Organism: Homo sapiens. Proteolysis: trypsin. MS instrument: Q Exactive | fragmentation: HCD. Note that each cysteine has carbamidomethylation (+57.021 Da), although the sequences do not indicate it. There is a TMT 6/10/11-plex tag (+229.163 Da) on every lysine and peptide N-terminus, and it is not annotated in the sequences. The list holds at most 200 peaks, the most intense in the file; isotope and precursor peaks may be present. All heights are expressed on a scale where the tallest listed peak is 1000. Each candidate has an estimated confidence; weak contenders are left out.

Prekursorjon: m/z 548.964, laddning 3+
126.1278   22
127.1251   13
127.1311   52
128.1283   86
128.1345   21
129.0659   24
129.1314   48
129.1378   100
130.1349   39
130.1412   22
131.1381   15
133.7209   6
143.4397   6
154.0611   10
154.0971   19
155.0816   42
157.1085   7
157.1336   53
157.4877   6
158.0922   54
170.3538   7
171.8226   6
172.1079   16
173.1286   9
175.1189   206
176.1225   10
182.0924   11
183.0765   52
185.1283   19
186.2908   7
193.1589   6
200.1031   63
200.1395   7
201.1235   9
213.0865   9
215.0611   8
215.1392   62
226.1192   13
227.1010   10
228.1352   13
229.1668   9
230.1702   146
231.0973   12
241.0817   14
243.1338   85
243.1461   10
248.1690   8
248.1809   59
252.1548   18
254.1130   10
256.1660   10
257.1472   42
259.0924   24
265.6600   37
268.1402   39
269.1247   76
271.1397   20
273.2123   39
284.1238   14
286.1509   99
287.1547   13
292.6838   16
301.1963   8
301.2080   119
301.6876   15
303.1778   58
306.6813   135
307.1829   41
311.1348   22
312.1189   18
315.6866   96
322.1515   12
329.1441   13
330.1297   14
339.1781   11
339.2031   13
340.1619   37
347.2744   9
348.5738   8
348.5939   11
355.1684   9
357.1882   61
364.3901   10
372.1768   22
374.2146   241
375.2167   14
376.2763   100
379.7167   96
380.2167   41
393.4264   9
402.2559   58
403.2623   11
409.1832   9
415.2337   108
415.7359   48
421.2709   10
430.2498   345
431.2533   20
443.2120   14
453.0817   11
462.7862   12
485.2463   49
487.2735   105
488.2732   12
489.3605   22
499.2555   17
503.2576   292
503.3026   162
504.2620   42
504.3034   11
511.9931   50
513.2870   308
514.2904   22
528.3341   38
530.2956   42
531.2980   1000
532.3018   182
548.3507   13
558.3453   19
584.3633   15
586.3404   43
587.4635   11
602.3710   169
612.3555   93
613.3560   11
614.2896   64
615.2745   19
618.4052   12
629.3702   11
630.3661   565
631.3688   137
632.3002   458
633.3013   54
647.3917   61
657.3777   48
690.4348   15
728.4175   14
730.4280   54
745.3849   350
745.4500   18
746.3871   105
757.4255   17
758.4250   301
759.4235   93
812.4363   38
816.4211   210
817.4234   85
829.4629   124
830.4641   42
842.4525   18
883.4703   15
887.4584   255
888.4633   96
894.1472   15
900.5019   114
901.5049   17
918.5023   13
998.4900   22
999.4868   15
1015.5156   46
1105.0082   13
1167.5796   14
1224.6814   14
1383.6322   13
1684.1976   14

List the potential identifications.
AETVQAALEEAQR [99%]

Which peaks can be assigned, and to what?
175.1189 y1+, 303.1778 y2+, 374.2146 y3+, 503.2576 y4+, 632.3002 y5+, 745.3849 y6+, 816.4211 y7+, 887.4584 y8+, 1015.5156 y9+, 301.2080 b1+, 430.2498 b2+, 531.2980 b3+, 630.3661 b4+, 758.4250 b5+, 829.4629 b6+, 900.5019 b7+, 157.1085 y1-H2O+, 158.0922 y1-NH3+, 286.1509 y2-NH3+, 357.1882 y3-NH3+, 485.2463 y4-H2O+, 614.2896 y5-H2O+, 615.2745 y5-NH3+, 998.4900 y9-NH3+, 499.2555 y9-H2O++, 513.2870 b3-H2O+, 612.3555 b4-H2O+, 812.4363 b6-NH3+, 883.4703 b7-NH3+, 273.2123 a1+, 402.2559 a2+, 503.3026 a3+, 602.3710 a4+, 730.4280 a5+, 157.1336 internal AL-CO, 172.1079 internal QA-CO, 173.1286 internal TV-CO, 185.1283 internal AL, 200.1031 internal QA, 200.1395 internal VQ-CO, 201.1235 internal TV, 213.0865 internal ET-H2O, 215.1392 internal LE-CO, 228.1352 internal VQ, 231.0973 internal ET, 241.0817 internal EE-H2O, 243.1338 internal LE, 256.1660 internal AAL, 259.0924 internal EE, 271.1397 internal QAA, 311.1348 internal EAQ-H2O, 312.1189 internal EEA-H2O, 329.1441 internal EAQ, 330.1297 internal EEA, 372.1768 internal LEE, 443.2120 internal ALEE, 230.1702 intact tag, 126.1278 reporter, 127.1251 reporter, 127.1311 reporter, 128.1283 reporter, 128.1345 reporter, 129.1314 reporter, 129.1378 reporter, 130.1349 reporter, 130.1412 reporter, 131.1381 reporter, 176.1225 y1+ iso1, 287.1547 y2-NH3+ iso1, 375.2167 y3+ iso1, 403.2623 a2+ iso1, 431.2533 b2+ iso1, 504.2620 y4+ iso1, 504.3034 a3+ iso1, 514.2904 b3-H2O+ iso1, 532.3018 b3+ iso1, 613.3560 b4-H2O+ iso1, 631.3688 b4+ iso1, 633.3013 y5+ iso1, 746.3871 y6+ iso1, 759.4235 b5+ iso1, 817.4234 y7+ iso1, 830.4641 b6+ iso1, 888.4633 y8+ iso1, 901.5049 b7+ iso1, 999.4868 y9-NH3+ iso1

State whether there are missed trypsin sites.
No missed sites.

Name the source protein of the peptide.
Laminin subunit beta-2 (LAMB2, P55268), residues 1604 to 1616.